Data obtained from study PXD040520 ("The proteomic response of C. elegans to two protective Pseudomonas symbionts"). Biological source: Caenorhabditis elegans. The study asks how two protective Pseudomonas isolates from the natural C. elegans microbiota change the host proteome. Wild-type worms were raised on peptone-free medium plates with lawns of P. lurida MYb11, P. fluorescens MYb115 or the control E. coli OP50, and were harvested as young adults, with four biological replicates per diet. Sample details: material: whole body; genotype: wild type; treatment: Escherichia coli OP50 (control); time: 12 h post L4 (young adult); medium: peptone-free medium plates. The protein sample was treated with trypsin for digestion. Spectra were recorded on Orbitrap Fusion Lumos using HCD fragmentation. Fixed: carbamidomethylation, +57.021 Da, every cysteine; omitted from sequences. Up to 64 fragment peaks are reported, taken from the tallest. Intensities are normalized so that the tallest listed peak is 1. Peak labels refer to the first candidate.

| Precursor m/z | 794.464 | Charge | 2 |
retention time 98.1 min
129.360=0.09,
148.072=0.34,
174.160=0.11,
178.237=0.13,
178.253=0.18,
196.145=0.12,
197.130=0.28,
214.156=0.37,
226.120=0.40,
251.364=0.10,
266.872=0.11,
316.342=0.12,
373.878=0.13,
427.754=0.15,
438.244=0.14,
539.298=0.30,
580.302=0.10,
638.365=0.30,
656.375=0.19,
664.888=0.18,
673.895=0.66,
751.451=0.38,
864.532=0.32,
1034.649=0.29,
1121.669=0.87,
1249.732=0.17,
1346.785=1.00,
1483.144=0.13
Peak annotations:
438.244 → y4
539.298 → y5
638.365 → y6
751.451 → y7
864.532 → y8
1034.649 → y10
1121.669 → y11
1249.732 → y12
1346.785 → y13
673.895 → y13 2+
664.888 → y13-H2O 2+
214.156 → a2
226.120 → int PQ
Match: QLPQSGLLLVTGPHK (prob. 99%)
Modified residues: none; Bond coverage: 9 of 14; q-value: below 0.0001; Organism: Caenorhabditis elegans; Observed mass: 1586.913 Da